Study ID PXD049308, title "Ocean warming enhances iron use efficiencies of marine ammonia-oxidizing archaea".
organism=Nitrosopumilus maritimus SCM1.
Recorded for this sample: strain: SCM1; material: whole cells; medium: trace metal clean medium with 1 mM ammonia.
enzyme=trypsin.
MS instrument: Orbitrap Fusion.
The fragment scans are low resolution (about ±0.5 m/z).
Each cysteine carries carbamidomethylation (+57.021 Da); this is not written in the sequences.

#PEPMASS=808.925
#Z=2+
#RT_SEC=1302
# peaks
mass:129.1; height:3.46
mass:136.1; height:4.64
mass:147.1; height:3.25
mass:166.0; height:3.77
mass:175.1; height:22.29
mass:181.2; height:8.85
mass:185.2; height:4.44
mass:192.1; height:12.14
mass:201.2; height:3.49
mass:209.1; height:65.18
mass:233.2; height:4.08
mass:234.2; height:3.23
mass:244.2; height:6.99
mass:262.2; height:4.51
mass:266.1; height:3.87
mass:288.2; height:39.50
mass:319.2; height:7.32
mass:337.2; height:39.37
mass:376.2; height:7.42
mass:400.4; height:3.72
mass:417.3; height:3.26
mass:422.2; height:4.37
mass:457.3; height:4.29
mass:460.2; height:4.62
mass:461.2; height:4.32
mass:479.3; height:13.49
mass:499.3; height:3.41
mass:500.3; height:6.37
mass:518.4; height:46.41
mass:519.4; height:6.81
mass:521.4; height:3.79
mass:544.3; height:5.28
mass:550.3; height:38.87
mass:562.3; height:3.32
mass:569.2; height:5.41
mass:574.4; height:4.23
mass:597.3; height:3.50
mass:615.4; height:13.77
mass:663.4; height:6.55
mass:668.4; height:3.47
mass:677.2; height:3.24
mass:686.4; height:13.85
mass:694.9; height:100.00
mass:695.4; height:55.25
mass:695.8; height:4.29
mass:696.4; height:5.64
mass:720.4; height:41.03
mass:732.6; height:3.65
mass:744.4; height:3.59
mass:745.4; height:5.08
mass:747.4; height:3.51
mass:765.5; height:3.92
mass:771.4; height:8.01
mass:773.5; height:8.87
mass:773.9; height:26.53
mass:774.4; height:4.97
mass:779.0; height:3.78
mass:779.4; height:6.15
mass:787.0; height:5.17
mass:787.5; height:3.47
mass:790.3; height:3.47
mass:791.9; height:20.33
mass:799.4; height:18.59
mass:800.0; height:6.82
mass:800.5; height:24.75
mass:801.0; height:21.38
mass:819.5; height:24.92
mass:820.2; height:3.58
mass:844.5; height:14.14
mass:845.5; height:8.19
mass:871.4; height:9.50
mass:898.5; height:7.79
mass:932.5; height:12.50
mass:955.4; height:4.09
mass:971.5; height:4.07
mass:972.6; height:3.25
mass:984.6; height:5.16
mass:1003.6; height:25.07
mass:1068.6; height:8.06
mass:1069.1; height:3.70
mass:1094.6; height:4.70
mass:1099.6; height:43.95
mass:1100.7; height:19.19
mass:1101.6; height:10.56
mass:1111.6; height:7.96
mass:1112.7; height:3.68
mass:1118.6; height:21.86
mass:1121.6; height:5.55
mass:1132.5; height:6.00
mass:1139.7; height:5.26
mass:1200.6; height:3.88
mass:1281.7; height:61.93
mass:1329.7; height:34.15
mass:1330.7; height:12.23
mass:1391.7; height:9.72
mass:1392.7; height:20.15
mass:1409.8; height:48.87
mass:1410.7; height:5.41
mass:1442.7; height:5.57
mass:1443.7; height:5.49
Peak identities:
* 175.1 = y1
* 288.2 = y2
* 417.3 = y3
* 518.4 = y4
* 747.4 = y6
* 844.5 = y7
* 694.9 = y11^2
* 376.2 = b3
* 773.5 = b6
* 984.6 = b8
* 1099.6 = b9
* 550.3 = b9^2
* 1200.6 = b10
* 1329.7 = b11
* 1442.7 = b12
* 615.4 = y5-H2O
* 1111.6 = y9-NH3
* 201.2 = a2
* 800.0 = parent-H2O^2
* 519.4 = y4 13C
* 845.5 = y7 13C
* 1100.7 = b9 13C
* 1112.7 = y9-NH3 13C
* 1330.7 = b11 13C
* 1443.7 = b12 13C
Leading candidate: IDFIQRPNDTEIR (99%)
Modifications: none
Formula: C70H113N21O23
Share of listed intensity explained: 35%
From protein: Sulfate adenylyltransferase (sat, A9A541)
Precursor neutral mass: 1615.835 Da
Stretches of unproven order: I1-D2, I4-R6